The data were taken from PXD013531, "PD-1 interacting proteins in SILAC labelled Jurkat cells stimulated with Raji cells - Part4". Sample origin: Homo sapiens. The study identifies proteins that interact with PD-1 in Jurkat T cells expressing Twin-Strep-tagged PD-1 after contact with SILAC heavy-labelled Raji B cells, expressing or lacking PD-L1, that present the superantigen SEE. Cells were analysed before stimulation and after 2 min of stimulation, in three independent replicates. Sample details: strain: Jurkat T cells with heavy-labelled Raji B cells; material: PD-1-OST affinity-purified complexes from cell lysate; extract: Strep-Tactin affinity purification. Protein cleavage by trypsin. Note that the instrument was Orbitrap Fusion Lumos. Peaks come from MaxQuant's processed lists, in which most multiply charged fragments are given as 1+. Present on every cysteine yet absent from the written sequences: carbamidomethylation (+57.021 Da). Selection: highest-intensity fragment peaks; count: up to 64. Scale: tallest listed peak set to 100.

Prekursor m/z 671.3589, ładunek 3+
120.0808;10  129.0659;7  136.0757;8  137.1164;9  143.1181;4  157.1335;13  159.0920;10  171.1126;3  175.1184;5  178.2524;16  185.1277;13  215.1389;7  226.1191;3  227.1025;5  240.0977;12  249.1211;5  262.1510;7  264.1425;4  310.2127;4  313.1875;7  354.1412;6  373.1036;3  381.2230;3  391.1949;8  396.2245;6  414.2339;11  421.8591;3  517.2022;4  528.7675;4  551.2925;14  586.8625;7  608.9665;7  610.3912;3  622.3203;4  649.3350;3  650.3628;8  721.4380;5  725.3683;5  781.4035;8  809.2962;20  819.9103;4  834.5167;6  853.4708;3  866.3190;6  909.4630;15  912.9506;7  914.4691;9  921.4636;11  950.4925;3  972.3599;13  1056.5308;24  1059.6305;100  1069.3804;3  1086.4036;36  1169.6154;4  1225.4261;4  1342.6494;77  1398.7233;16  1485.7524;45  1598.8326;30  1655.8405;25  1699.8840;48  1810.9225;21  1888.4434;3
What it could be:
1) LAQTLSTQLFQMVHTQR[Label:13C(6)15N(4)] | confident
Explained intensity: 39% | From protein: Arfaptin-1 (ARFIP1, P53367) | Residues: 178-194 | Organism: Homo sapiens
Annotated peaks: 120.0808 immonium F, 157.1335 a2, 185.1277 b2, 313.1875 b3, 396.2245 b4-H2O, 414.2339 b4, 528.7675 y8++, 551.2925 y4, 649.3350 y10++, 650.3628 y5, 781.4035 y6, 909.4630 y7, 914.4691 b16++, 1056.5308 y8, 1169.6154 y9, 1398.7233 y11, 1485.7524 y12, 1598.8326 b14, 1699.8840 b15, 1810.9225 b16-NH3